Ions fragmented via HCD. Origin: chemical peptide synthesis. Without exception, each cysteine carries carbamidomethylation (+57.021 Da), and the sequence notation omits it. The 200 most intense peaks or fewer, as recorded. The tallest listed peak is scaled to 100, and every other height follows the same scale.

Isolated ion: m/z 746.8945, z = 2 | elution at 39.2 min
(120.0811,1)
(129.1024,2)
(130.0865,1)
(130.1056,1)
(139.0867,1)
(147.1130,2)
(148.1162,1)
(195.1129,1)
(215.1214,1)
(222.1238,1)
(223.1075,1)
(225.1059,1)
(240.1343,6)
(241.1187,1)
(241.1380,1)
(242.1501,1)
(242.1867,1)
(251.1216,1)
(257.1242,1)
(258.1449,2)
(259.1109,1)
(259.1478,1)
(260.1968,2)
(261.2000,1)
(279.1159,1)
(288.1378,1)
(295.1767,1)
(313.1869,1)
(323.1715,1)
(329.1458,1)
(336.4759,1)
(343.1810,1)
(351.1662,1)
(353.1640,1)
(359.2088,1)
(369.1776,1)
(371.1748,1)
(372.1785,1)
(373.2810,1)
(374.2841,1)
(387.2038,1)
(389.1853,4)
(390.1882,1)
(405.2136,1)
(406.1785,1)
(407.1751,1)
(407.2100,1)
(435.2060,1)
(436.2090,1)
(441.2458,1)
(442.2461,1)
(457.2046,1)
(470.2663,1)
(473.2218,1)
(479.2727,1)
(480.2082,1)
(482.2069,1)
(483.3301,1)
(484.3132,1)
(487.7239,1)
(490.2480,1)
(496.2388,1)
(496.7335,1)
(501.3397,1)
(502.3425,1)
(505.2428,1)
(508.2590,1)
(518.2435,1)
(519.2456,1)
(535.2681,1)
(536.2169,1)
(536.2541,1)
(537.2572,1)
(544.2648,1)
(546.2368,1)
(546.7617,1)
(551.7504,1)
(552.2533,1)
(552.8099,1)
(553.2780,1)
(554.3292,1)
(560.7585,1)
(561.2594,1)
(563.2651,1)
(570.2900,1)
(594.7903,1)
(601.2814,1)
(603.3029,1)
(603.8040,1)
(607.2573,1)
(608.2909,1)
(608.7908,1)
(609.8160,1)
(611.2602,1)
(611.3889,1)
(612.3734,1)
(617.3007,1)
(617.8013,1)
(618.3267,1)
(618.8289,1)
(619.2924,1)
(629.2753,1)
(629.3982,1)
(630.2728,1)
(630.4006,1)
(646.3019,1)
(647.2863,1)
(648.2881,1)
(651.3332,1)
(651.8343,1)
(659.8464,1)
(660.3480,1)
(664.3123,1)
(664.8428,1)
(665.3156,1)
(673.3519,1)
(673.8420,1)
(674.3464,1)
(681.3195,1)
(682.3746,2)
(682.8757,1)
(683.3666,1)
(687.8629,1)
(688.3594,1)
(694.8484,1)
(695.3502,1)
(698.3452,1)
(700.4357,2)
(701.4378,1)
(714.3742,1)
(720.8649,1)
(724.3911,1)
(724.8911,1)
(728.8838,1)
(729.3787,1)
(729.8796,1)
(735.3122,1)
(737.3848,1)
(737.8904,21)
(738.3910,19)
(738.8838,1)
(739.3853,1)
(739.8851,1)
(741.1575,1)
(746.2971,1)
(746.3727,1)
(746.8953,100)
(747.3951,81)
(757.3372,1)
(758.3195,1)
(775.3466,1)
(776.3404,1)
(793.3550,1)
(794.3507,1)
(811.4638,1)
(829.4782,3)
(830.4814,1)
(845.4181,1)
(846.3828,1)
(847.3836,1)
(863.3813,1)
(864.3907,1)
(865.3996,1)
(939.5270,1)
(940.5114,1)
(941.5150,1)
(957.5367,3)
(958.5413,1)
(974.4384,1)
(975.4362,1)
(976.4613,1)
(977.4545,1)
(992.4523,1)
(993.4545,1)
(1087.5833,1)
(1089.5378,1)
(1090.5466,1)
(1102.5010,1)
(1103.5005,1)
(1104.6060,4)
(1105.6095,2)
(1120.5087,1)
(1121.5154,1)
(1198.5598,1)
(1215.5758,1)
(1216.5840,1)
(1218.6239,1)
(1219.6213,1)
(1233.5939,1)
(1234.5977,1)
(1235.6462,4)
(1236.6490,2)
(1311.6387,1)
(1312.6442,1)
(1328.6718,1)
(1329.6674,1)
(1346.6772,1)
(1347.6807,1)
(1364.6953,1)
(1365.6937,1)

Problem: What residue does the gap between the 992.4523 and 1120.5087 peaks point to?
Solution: The spacing of 128.0564 matches glutamine (Q), whose residue mass is 128.0586.

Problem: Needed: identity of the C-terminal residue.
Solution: That is lysine (K).

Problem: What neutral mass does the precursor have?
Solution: 1491.774 Da, which is the difference m/z − 1.00728 multiplied by 2.

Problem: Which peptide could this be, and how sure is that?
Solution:
- EKMFQEAQQLLK (almost certain, 99%)

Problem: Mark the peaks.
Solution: 120.08 imm. F, 129.10 y1-H2O+, 130.09 y1-NH3+, 130.11 y1-H2O+ isotope, 147.11 y1+, 148.12 y1+ isotope, 240.13 b2-H2O+, 241.12 b2-NH3+, 241.14 b2-H2O+ isotope, 242.15 int QL, 242.19 y2-H2O+, 251.12 int MF-CO, 257.12 int QQ, 258.14 b2+, 259.15 b2+ isotope, 260.20 y2+, 261.20 y2+ isotope, 279.12 int MF, 329.15 int QEA, 371.17 b3-H2O+, 372.18 b3-H2O+ isotope, 373.28 y3+, 374.28 y3+ isotope, 389.19 b3+, 390.19 b3+ isotope, 407.18 int MFQ, 407.21 int KMF, 441.25 int AQQL, 457.20 int QEAQ, 470.27 y8-H2O++, 479.27 y8++, 483.33 y4-H2O+, 484.31 y4-NH3+, 487.72 b8-H2O++, 496.73 b8++, 501.34 y4+, 502.34 y4+ isotope, 508.26 a4+, 518.24 b4-H2O+, 519.25 b4-H2O+ isotope, 535.27 int KMFQ, 536.22 int MFQE, 536.25 b4+, 537.26 b4+ isotope, 551.75 b9-H2O++, 552.25 b9-H2O++ isotope, 552.81 y9++, 560.76 b9++, 561.26 b9++ isotope, 608.29 b10-H2O++, 608.79 b10-NH3++, 609.82 y10-NH3++, 612.37 y5-NH3+, 617.30 b10++, 617.80 b10++ isotope, 618.33 y10++, 618.83 y10++ isotope, 629.40 y5+, 630.40 y5+ isotope, 646.30 b5-H2O+, 647.29 b5-NH3+, 648.29 b5-NH3+ isotope, 664.31 b5+, 664.84 b11-H2O++, 665.32 b5+ isotope, 673.84 b11++, 674.35 b11++ isotope, 682.37 y11++, 682.88 y11++ isotope, 700.44 y6+, 701.44 y6+ isotope, 737.89 precursor-H2O++, 738.39 precursor-H2O++ isotope, 746.90 precursor++, 747.40 precursor++ isotope, 775.35 b6-H2O+, 793.36 b6+, 811.46 y7-H2O+, 829.48 y7+, 830.48 y7+ isotope, 846.38 b7-H2O+, 847.38 b7-H2O+ isotope, 864.39 b7+, 865.40 b7+ isotope, 939.53 y8-H2O+, 940.51 y8-NH3+, 941.52 y8-NH3+ isotope, 957.54 y8+, 958.54 y8+ isotope, 974.44 b8-H2O+, 975.44 b8-H2O+ isotope, 992.45 b8+, 993.45 b8+ isotope, 1087.58 y9-NH3+, 1102.50 b9-H2O+, 1103.50 b9-H2O+ isotope, 1104.61 y9+, 1105.61 y9+ isotope, 1120.51 b9+, 1121.52 b9+ isotope, 1215.58 b10-H2O+, 1216.58 b10-H2O+ isotope, 1218.62 y10-NH3+, 1219.62 y10-NH3+ isotope, 1233.59 b10+, 1234.60 b10+ isotope, 1235.65 y10+, 1236.65 y10+ isotope, 1328.67 b11-H2O+, 1329.67 b11-H2O+ isotope, 1346.68 b11+, 1347.68 b11+ isotope

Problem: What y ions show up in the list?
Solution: y1, y2, y3, y4, y5, y6, y7, y8, y9, y10 and y11.

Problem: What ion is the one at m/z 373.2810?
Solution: That's y3+ at m/z 373.2810, in other words the last 3 residues (LLK), charge 1+.

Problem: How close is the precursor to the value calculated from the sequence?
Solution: Theoretical m/z = 746.8951, thus error = -0.7 ppm.

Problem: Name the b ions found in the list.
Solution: b2, b3, b4, b5, b6, b7, b8, b9, b10 and b11.